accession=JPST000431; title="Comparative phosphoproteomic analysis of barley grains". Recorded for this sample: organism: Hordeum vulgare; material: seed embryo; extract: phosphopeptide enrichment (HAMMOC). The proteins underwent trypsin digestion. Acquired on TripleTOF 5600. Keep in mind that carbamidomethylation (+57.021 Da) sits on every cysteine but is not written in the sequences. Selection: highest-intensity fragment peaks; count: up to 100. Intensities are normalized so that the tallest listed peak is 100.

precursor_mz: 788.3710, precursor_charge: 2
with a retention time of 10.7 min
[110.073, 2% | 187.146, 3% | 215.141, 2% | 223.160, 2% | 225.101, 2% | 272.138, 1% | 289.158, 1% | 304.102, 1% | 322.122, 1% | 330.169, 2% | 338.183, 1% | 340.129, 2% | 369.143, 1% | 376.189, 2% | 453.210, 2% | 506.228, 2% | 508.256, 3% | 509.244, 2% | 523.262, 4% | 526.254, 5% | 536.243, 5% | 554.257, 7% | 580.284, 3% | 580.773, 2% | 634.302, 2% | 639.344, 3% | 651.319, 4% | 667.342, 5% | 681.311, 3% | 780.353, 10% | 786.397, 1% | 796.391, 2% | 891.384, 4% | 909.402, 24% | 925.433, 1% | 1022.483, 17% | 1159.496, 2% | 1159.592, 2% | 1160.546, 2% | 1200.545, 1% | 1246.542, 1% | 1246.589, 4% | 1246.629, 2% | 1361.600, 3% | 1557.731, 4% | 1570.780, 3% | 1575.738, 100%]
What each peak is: {"precursor": 1575.74, "y(8)": 909.40, "y(9)": 1022.48, "y(7)": 780.35, "b(5)": 554.26, "b(5)-H2O": 536.24, "b(6)": 667.34, "y(6)": 651.32, "y(5)": 523.26, "y(8)-H2O": 891.38, "y(11)": 1246.59, "a(2)": 187.15, "y(12)": 1361.60, "a(6)": 639.34, "y(10)²⁺": 580.28, "y(12)²⁺": 681.31, "b(2)": 215.14, "y(4)": 376.19, "b(7)": 796.39, "y(6)-NH3": 634.30, "internal-LDSH": 453.21, "imm(H)": 110.07, "b(3)": 330.17, "y(5)-NH3": 506.23, "y(3)": 289.16, "internal-SHI": 338.18, "b(8)": 925.43, "y(3)-NH3": 272.14, "b(10)": 1200.55}
Assignment: TLDSHIEEQFSGGR (prob. 99%)
PTMs: none
Elemental formula: C66H102N20O25
Calculated mass: 1574.7325 Da
Error: -3.2 ppm
Observed mass: 1574.727 Da
Residues the ladder does not order: T1-L2, G12-R14